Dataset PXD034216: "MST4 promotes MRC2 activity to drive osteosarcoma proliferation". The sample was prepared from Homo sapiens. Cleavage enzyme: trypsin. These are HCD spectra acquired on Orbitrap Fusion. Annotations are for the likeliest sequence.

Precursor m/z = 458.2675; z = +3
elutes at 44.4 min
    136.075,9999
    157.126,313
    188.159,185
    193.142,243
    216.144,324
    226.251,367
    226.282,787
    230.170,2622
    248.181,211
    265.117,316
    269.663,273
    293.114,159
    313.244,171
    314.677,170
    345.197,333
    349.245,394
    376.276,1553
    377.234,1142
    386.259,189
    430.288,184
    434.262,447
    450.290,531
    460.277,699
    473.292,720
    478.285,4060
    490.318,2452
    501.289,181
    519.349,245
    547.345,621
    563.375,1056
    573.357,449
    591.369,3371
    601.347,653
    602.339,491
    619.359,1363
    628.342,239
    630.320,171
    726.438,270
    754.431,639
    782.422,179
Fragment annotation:
imm(Y): 136.075
tag ion: 230.170
internal-YE-CO: 265.117
internal-YE: 293.114
a1: 349.245
y1: 376.276
b1: 377.234
a2: 450.290
b2-H2O: 460.277
y2-NH3: 473.292
b2: 478.285
y2: 490.318
a3: 563.375
b3-H2O: 573.357
b3: 591.369
y3-H2O: 601.347
y3-NH3: 602.339
y3: 619.359
a4: 726.438
b4: 754.431
y4: 782.422
Peptide call: [+229.1629]-FTLYENK[+229.1629]
Confidence: 99%
Not ruled out: none close
Modified residues: a TMT 6/10/11-plex tag on the N-terminus and a TMT 6/10/11-plex tag on K7
Calculated monoisotopic mass: 1371.7804 Da
Mass error: +0.2 ppm
Bonds covered: 6 of 6
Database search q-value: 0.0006
Protein: DNA-directed RNA polymerase I subunit RPA49 (POLR1E, Q9GZS1)
Species: Homo sapiens
Observed mass: 1371.781 Da